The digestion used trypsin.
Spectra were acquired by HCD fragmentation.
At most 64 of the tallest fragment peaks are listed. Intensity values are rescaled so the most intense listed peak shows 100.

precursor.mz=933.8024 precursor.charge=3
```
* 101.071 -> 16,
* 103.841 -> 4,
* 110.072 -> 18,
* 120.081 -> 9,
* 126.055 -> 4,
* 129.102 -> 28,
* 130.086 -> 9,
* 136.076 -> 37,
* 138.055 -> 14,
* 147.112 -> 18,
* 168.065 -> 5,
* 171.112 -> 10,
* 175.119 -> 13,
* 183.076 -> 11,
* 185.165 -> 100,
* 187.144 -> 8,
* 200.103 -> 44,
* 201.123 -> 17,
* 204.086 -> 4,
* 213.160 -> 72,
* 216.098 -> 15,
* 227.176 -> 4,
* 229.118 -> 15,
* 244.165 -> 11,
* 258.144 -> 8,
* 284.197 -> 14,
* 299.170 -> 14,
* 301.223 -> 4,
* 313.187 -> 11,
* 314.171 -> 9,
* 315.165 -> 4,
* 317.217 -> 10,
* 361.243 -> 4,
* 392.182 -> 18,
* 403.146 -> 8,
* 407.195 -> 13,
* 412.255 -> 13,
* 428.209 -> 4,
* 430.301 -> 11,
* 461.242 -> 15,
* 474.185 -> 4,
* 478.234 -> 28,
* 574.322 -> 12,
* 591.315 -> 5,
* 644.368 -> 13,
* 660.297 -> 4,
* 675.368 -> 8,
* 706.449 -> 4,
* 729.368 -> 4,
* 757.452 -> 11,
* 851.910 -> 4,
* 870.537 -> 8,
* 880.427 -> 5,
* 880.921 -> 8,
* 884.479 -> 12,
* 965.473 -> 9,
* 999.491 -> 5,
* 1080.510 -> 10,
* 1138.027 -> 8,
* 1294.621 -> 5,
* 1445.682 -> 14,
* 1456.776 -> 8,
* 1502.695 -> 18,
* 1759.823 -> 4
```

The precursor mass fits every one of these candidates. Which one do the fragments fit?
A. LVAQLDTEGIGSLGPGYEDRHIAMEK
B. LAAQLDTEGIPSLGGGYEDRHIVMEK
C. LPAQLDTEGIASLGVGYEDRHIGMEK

Candidate A.

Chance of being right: 99%
Marked peaks:
imm Q: 101.071
imm H: 110.072
y_1-H2O: 129.102
y_1-NH3: 130.086
imm Y: 136.076
y_1: 147.112
int. VA: 171.112
a_2: 185.165
int. AQ: 200.103
int. SL: 201.123
b_2: 213.160
int. LD: 229.118
y_2-H2O: 258.144
b_3: 284.197
int. VAQ: 299.170
int. AQL: 313.187
int. GIGS: 315.165
int. DTEG: 403.146
y_3: 407.195
b_4: 412.255
int. AQLD: 428.209
y_4: 478.234
y_5: 591.315
y_15 2+: 851.910
y_16 2+: 880.427
y_16 2+ isotope: 880.921
y_7: 884.479
y_18 2+: 965.473
y_8: 999.491
y_20 2+: 1080.510
y_21 2+: 1138.027
y_12: 1445.682
y_13: 1502.695
y_16: 1759.823